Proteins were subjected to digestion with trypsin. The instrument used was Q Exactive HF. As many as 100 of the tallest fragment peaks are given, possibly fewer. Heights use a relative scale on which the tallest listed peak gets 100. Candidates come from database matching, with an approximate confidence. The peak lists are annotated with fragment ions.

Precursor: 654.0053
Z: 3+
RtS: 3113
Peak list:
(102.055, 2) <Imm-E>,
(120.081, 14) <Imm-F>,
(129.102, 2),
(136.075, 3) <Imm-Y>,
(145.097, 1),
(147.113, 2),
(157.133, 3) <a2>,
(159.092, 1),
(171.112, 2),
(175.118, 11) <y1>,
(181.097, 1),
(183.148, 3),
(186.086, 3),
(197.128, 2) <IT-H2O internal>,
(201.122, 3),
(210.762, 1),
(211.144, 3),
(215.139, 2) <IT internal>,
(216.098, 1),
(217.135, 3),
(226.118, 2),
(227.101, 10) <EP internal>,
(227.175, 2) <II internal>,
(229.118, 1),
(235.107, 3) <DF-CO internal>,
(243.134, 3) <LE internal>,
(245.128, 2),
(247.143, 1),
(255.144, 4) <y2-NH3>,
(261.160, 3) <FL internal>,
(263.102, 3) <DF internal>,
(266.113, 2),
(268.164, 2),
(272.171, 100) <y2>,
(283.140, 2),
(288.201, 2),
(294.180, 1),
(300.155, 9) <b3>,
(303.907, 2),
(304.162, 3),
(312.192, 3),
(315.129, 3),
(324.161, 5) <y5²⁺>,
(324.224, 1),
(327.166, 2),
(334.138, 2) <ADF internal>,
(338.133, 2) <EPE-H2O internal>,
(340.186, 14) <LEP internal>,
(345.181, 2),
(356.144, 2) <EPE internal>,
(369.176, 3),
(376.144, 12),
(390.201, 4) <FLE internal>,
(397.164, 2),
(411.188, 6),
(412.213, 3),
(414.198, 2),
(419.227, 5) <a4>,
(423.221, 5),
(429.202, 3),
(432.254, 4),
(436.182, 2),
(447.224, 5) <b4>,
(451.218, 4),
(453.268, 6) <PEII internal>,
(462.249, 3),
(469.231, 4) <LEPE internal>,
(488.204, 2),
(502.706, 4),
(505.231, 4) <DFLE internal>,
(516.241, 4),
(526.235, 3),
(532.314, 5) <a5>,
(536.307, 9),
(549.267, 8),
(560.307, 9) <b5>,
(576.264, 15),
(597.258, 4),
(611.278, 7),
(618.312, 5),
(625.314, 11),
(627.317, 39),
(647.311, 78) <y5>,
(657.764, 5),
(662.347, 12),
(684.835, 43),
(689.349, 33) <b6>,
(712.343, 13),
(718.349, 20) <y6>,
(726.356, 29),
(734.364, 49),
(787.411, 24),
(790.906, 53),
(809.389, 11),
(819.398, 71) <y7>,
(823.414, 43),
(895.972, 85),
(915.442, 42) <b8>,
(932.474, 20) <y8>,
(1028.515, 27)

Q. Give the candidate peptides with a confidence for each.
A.
  LADFLEPEIITAPYDPR, 99%

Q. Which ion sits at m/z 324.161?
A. It is y5²⁺ at m/z 324.161: the last 5 residues (PYDPR), charge 2+.

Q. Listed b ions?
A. b3, b4, b5, b6 and b8.

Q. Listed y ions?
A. y1, y2, y5, y6, y7 and y8.

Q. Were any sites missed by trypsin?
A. None.